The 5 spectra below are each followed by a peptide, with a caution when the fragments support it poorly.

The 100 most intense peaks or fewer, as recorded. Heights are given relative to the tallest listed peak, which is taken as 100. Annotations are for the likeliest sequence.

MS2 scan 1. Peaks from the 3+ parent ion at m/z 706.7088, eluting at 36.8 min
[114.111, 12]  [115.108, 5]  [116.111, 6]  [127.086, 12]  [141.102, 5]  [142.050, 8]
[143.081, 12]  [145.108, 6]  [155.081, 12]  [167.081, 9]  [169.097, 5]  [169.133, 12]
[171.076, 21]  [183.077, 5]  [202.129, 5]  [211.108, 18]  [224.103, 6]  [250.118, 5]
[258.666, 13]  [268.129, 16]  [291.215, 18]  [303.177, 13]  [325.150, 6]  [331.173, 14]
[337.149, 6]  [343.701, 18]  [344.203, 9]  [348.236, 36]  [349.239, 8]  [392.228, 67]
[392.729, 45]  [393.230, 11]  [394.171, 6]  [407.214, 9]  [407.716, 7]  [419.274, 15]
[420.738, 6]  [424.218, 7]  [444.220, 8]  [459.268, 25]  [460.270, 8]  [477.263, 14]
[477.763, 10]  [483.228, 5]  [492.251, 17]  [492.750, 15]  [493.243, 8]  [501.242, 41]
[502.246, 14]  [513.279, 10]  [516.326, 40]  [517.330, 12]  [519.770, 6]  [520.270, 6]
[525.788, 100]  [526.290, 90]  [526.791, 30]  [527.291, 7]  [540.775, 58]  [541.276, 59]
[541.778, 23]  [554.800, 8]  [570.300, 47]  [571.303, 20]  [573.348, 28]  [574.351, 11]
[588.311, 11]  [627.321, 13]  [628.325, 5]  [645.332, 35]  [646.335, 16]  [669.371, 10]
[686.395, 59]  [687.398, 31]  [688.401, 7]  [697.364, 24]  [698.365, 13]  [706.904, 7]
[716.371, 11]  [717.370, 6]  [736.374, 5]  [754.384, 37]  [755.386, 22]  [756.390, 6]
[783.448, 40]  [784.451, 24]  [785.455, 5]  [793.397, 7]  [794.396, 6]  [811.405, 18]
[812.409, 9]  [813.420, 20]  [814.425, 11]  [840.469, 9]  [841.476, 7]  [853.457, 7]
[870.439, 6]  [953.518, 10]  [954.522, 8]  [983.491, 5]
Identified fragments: none
Candidate: unknown

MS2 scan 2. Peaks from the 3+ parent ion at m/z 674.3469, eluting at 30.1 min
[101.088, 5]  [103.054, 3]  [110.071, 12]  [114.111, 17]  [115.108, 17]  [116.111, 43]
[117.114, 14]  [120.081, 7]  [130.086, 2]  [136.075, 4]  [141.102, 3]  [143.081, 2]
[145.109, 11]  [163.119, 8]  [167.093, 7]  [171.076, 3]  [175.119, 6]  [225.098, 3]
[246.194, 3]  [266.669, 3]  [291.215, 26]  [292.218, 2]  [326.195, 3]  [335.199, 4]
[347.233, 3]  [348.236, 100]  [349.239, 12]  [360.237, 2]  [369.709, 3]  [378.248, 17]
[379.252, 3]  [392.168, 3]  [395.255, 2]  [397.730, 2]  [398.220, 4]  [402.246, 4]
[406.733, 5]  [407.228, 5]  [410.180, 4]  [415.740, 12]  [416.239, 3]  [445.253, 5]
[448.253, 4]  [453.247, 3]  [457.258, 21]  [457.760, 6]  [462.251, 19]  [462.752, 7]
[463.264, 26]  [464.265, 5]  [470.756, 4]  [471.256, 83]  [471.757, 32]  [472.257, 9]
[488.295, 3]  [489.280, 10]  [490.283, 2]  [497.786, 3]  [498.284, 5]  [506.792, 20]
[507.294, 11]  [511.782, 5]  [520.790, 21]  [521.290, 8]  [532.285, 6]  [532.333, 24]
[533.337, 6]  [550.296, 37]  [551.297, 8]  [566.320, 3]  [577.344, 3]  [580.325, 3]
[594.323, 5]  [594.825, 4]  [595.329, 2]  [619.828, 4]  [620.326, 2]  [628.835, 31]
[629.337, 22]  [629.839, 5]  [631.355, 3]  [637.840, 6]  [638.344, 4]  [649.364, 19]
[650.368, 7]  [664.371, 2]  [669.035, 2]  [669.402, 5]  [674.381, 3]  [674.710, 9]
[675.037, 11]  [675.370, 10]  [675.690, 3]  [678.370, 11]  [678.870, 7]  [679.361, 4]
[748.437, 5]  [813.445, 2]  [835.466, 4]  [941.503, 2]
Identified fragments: none
Candidate: none found

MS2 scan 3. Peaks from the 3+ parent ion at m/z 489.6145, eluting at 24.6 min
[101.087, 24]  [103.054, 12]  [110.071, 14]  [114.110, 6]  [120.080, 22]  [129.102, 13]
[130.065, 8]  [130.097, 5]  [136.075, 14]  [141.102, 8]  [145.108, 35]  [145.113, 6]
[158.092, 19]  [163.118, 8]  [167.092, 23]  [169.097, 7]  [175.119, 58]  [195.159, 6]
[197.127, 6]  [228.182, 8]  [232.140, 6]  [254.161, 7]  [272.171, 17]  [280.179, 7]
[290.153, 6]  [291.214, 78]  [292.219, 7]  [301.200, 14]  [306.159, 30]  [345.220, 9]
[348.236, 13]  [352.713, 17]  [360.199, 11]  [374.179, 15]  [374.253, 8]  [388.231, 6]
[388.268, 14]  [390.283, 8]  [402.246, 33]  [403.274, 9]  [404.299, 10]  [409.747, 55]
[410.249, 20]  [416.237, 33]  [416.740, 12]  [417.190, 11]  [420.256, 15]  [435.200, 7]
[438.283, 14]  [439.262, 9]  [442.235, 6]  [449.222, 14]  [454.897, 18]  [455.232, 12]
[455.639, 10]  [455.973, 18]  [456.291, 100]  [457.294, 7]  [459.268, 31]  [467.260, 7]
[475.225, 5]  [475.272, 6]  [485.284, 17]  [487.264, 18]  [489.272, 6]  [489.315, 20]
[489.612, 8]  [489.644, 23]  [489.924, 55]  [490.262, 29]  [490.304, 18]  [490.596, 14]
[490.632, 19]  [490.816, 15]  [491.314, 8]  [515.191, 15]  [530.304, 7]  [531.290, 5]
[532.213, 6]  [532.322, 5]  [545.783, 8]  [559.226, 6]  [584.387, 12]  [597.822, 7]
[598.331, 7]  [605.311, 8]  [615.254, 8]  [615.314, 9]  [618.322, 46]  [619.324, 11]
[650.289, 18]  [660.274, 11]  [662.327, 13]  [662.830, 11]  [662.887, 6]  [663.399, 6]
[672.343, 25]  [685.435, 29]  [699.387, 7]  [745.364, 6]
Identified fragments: none
Candidate: no reliable match

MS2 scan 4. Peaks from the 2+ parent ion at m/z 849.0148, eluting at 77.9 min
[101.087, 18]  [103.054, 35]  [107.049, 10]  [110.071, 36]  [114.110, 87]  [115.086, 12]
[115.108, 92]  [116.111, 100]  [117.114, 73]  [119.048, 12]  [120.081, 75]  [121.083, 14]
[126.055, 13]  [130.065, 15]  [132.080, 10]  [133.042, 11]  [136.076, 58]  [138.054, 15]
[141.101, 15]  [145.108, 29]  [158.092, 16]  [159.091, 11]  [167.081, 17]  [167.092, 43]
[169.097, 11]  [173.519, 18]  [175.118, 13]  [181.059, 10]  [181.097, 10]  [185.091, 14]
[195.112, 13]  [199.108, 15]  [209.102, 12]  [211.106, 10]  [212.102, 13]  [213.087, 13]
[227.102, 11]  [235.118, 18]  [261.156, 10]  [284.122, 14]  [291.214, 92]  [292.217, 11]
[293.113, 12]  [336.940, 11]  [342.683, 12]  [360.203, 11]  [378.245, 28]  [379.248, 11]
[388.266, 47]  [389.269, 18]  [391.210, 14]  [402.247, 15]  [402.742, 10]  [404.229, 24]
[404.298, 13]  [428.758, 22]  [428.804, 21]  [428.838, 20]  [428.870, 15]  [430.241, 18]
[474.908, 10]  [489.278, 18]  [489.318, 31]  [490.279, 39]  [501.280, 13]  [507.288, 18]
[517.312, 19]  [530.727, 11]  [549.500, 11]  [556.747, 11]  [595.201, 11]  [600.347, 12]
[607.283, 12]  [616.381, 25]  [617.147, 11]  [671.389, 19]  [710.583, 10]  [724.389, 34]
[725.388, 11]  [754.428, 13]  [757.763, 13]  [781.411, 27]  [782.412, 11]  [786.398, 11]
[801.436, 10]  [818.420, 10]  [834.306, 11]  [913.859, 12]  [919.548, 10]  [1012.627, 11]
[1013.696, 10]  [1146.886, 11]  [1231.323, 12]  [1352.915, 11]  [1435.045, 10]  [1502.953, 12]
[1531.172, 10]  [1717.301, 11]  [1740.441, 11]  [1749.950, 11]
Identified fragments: none
Candidate: unknown

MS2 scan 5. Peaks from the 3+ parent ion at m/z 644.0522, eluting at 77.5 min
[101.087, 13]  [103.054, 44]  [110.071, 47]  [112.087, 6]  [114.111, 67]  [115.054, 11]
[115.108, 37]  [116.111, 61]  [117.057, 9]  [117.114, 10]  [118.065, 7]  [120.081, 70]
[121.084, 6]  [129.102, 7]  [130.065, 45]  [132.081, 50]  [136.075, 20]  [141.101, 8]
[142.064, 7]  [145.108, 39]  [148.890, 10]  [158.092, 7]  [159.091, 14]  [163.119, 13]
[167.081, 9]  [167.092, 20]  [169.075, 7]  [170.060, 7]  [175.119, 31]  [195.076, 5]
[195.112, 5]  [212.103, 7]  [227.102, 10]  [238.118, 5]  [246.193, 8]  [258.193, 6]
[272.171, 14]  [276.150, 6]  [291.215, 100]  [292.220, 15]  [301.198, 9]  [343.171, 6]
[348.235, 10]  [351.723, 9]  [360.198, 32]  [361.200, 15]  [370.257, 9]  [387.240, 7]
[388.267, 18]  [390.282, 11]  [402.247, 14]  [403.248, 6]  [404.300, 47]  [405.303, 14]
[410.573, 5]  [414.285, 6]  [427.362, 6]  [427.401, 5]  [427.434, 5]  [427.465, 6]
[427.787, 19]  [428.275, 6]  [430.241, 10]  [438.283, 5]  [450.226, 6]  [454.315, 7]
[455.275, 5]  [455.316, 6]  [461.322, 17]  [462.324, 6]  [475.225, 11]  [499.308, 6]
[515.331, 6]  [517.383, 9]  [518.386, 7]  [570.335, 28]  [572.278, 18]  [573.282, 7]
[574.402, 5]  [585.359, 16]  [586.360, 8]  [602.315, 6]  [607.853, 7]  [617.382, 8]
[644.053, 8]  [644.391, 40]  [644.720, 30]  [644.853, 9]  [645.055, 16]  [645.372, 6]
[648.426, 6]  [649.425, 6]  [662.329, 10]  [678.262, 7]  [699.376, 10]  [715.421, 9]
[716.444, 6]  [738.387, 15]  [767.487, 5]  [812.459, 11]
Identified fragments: none
Candidate: none found

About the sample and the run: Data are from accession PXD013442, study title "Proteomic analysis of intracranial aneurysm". The sample analysed here came from Homo sapiens. Recorded for this sample: material: brain vessel tissue; groups in itraq mix: control and three intracranial aneurysm subgroups (pooled). The proteins underwent trypsin digestion. The mass spectrometer used was LTQ Orbitrap, with HCD as the fragmentation method.